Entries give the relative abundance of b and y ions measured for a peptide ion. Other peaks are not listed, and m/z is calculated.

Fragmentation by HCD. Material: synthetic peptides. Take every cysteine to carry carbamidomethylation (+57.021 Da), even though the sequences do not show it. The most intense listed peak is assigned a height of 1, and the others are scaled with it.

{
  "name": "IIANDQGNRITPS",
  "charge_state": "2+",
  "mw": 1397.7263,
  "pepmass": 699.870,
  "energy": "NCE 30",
  "peakList": [[203.103,1.000,"y2"],[227.175,0.403,"b2"],[298.213,0.090,"b3"],[304.150,0.179,"y3"],[491.757,0.104,"b9++"],[527.282,0.030,"b5"],[548.299,0.030,"b10++"],[573.336,0.030,"y5"],[598.823,0.060,"b11++"],[687.378,0.030,"y6"],[744.400,0.134,"y7"],[872.458,0.134,"y8"],[982.506,0.060,"b9"],[987.485,0.134,"y9"],[1095.591,0.075,"b10"],[1101.528,0.164,"y10"],[1172.565,0.567,"y11"],[1196.638,0.373,"b11"]]
}

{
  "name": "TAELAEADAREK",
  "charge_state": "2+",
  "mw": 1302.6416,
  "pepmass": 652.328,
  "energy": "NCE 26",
  "peakList": [[147.113,0.080,"y1"],[173.092,0.390,"b2"],[276.155,0.040,"y2"],[302.135,0.780,"b3"],[415.219,0.310,"b4"],[432.257,0.050,"y3"],[445.222,0.060,"y8++"],[486.256,0.210,"b5"],[501.764,0.290,"y9++"],[503.294,0.400,"y4"],[566.286,0.750,"y10++"],[579.275,0.030,"b11++"],[601.804,0.190,"y11++"],[615.298,0.130,"b6"],[618.321,0.270,"y5"],[686.336,0.050,"b7"],[689.358,0.500,"y6"],[801.362,0.120,"b8"],[818.400,0.750,"y7"],[872.400,0.040,"b9"],[889.437,1.000,"y8"],[1002.521,0.320,"y9"],[1028.501,0.060,"b10"],[1131.564,0.170,"y10"],[1157.543,0.070,"b11"]]
}

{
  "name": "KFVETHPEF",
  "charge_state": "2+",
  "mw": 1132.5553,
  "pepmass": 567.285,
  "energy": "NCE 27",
  "peakList": [[166.086,0.020,"y1"],[276.171,0.130,"b2"],[295.129,0.040,"y2"],[371.698,0.050,"b6++"],[375.239,0.070,"b3"],[392.182,1.000,"y3"],[420.224,0.020,"b7++"],[484.745,0.710,"b8++"],[503.237,0.010,"y8++"],[504.282,0.050,"b4"],[529.241,0.070,"y4"],[605.329,0.040,"b5"],[630.288,0.140,"y5"],[742.388,0.800,"b6"],[759.331,0.190,"y6"],[839.441,0.020,"b7"],[858.399,0.570,"y7"],[968.484,0.020,"b8"],[1005.468,0.630,"y8"]]
}

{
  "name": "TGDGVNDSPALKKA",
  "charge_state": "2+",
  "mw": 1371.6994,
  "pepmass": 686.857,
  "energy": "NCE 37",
  "peakList": [[159.076,0.720,"b2"],[218.150,1.000,"y2"],[274.103,0.490,"b3"],[331.125,0.800,"b4"],[346.245,0.610,"y3"],[430.193,0.210,"b5"],[459.329,0.250,"y4"],[472.264,0.090,"y9++"],[530.366,0.060,"y5"],[627.419,0.540,"y6"],[714.451,0.560,"y7"],[829.478,0.290,"y8"],[943.521,0.860,"y9"],[1042.589,0.110,"y10"],[1099.611,0.130,"y11"],[1271.659,0.060,"y13"]]
}

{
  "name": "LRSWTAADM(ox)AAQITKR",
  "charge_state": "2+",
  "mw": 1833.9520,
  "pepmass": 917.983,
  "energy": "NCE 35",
  "peakList": [[175.119,1.000,"y1"],[270.192,0.208,"b2"],[303.214,0.125,"y2"],[357.224,0.125,"b3"],[404.262,0.083,"y3"],[517.346,0.042,"y4"],[644.352,0.042,"b5"],[645.404,0.083,"y5"],[715.389,0.083,"b6"],[716.441,0.125,"y6"],[786.426,0.083,"b7"],[787.478,0.250,"y7"],[901.453,1.000,"b8"],[934.514,0.125,"y8"]]
}

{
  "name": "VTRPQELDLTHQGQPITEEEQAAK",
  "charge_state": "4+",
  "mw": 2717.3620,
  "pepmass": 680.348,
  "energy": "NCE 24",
  "peakList": [[147.113,0.010,"y1"],[218.150,0.010,"y2"],[289.187,0.010,"y3"],[356.193,0.010,"b6++"],[412.735,0.020,"b7++"],[417.246,0.010,"y4"],[453.214,0.050,"y8++"],[470.248,0.010,"b8++"],[526.790,0.010,"b9++"],[535.278,0.120,"b14+++"],[546.288,0.030,"y5"],[558.283,0.100,"y10++"],[567.629,0.040,"b15+++"],[639.006,0.080,"b17+++"],[675.331,0.080,"y6"],[709.873,0.020,"b12++"],[711.378,0.020,"b6"],[738.384,0.040,"b13++"],[802.413,1.000,"b14++"],[804.373,0.090,"y7"],[834.414,0.010,"b22+++"],[850.939,0.010,"b15++"],[905.421,0.500,"y8"],[907.481,0.070,"b16++"],[939.489,0.010,"b8"],[958.005,0.010,"b17++"],[1018.505,0.010,"y9"],[1115.558,0.020,"y10"]]
}

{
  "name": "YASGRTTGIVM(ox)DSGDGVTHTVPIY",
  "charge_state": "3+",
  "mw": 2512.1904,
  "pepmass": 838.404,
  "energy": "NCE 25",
  "peakList": [[182.081,0.208,"y1"],[235.108,0.056,"b2"],[295.165,0.097,"y2"],[392.218,0.889,"y3"],[454.235,0.028,"b9++"],[503.769,0.056,"b10++"],[577.287,0.083,"b11++"],[634.801,0.042,"b12++"],[678.317,0.056,"b13++"],[737.358,0.028,"b7"],[794.379,0.042,"b8"],[830.441,0.056,"y7"],[907.463,0.222,"b9"],[961.439,0.056,"b19++"],[989.975,0.056,"y19++"],[1006.532,0.181,"b10"],[1011.963,0.347,"b20++"],[1061.497,1.000,"b21++"],[1101.557,0.042,"y10"],[1110.024,0.028,"b22++"],[1158.579,0.083,"y11"],[1166.566,0.208,"b23++"],[1245.611,0.042,"y12"],[1268.594,0.056,"b12"],[1360.638,0.042,"y13"]]
}

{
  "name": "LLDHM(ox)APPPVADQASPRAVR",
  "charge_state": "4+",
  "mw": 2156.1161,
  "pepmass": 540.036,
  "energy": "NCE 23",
  "peakList": [[349.171,0.050,"b6++"],[397.697,0.350,"b7++"],[422.902,0.020,"y12+++"],[442.757,0.030,"y8++"],[446.223,0.210,"b8++"],[455.253,0.090,"y13+++"],[487.604,0.210,"y14+++"],[494.750,0.060,"b9++"],[500.270,0.060,"y9++"],[535.789,0.240,"y10++"],[544.284,0.030,"b10++"],[585.323,0.150,"y11++"],[633.849,1.000,"y12++"],[644.323,0.040,"y18+++"],[682.018,0.020,"y19+++"],[682.376,0.320,"y13++"],[697.334,0.230,"b6"],[730.902,0.030,"y14++"],[794.387,0.040,"b7"]]
}

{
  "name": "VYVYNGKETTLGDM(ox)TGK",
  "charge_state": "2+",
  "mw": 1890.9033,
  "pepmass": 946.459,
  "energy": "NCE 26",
  "peakList": [[204.134,0.110,"y2"],[263.139,0.950,"b2"],[305.182,0.080,"y3"],[362.207,0.590,"b3"],[452.217,0.450,"y4"],[624.266,0.620,"y6"],[639.314,0.190,"b5"],[684.327,0.220,"y13++"],[696.335,0.070,"b6"],[737.350,0.210,"y7"],[765.859,1.000,"y14++"],[815.393,0.940,"y15++"],[838.398,0.210,"y8"],[896.925,0.200,"y16++"],[939.445,0.430,"y9"],[953.473,0.120,"b8"],[1054.520,0.080,"b9"],[1068.488,0.510,"y10"],[1196.583,0.110,"y11"],[1253.604,0.460,"y12"],[1268.652,0.260,"b11"],[1367.647,0.410,"y13"],[1440.701,0.230,"b13"],[1530.710,0.270,"y14"]]
}

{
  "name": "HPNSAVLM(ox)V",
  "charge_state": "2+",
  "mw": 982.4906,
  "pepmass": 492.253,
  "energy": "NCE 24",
  "peakList": [[118.086,0.110,"y1"],[235.119,0.070,"b2"],[265.122,0.430,"y2"],[303.653,0.040,"b6++"],[360.195,0.440,"b7++"],[378.206,0.190,"y3"],[433.713,0.560,"b8++"],[507.231,0.070,"b5"],[606.299,0.600,"b6"],[719.383,1.000,"b7"],[866.419,0.240,"b8"]]
}

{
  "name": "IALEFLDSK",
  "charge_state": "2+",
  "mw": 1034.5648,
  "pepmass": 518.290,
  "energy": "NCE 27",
  "peakList": [[147.113,0.010,"y1"],[185.128,0.650,"b2"],[234.145,0.170,"y2"],[298.213,0.100,"b3"],[349.172,0.080,"y3"],[426.229,0.120,"y7++"],[427.255,0.040,"b4"],[461.748,0.020,"y8++"],[462.256,0.070,"y4"],[574.324,0.020,"b5"],[609.324,0.340,"y5"],[738.367,0.430,"y6"],[802.435,0.020,"b7"],[851.451,1.000,"y7"],[922.488,0.570,"y8"]]
}

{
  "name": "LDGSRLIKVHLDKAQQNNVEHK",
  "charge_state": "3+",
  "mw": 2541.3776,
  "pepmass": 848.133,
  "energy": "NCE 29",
  "peakList": [[147.113,0.273,"y1"],[284.172,1.000,"y2"],[560.335,0.545,"b10++"],[598.313,0.151,"y10++"],[616.877,0.333,"b11++"],[674.391,0.666,"b12++"],[712.368,0.212,"y12++"],[738.438,0.727,"b13++"],[773.957,0.394,"b14++"],[780.898,0.424,"y13++"],[830.432,0.182,"y14++"],[837.986,0.242,"b15++"],[868.427,0.212,"y7"],[982.604,0.212,"b9"],[996.486,0.182,"y8"],[1016.058,0.273,"b18++"],[1067.523,0.454,"y9"],[1119.663,0.242,"b10"],[1130.114,0.848,"b20++"],[1195.618,0.364,"y10"]]
}

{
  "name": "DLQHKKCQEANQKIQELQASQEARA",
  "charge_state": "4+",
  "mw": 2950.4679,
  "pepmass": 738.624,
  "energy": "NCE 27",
  "peakList": [[229.118,0.070,"b2"],[246.156,0.023,"y2"],[287.651,0.023,"y5++"],[317.193,0.186,"y3"],[331.167,0.047,"y6++"],[357.177,0.047,"b3"],[430.715,0.047,"y8++"],[446.236,0.116,"y4"],[455.732,0.023,"b7++"],[487.257,0.047,"y9++"],[494.236,0.047,"b4"],[519.761,0.047,"b8++"],[574.294,0.233,"y5"],[574.630,0.070,"b14+++"],[584.282,0.140,"b9++"],[617.316,0.070,"b15+++"],[619.801,0.116,"b10++"],[622.331,0.070,"b5"],[660.330,0.256,"b16+++"],[661.326,0.651,"y6"],[676.822,0.093,"b11++"],[681.347,0.023,"y18+++"],[698.025,0.349,"b17+++"],[732.363,1.000,"y7"],[736.397,0.023,"y13++"],[740.711,0.279,"b18+++"],[740.852,0.256,"b12++"],[764.390,0.186,"b19+++"],[777.389,0.047,"y20+++"],[793.401,0.047,"b20+++"],[804.899,0.140,"b13++"],[820.087,0.070,"y21+++"],[857.448,0.070,"y15++"],[860.422,0.604,"y8"],[861.441,0.209,"b14++"],[865.773,0.186,"y22+++"],[879.101,0.023,"b22+++"],[892.966,0.070,"y16++"],[902.780,0.070,"b23+++"],[908.460,0.070,"y23+++"],[925.471,0.070,"b15++"],[973.506,0.140,"y9"],[989.992,0.163,"b16++"],[1021.517,0.023,"y18++"],[1046.534,0.163,"b17++"],[1102.549,0.116,"y10"],[1110.563,0.047,"b18++"],[1146.082,0.023,"b19++"],[1230.607,0.070,"y11"]]
}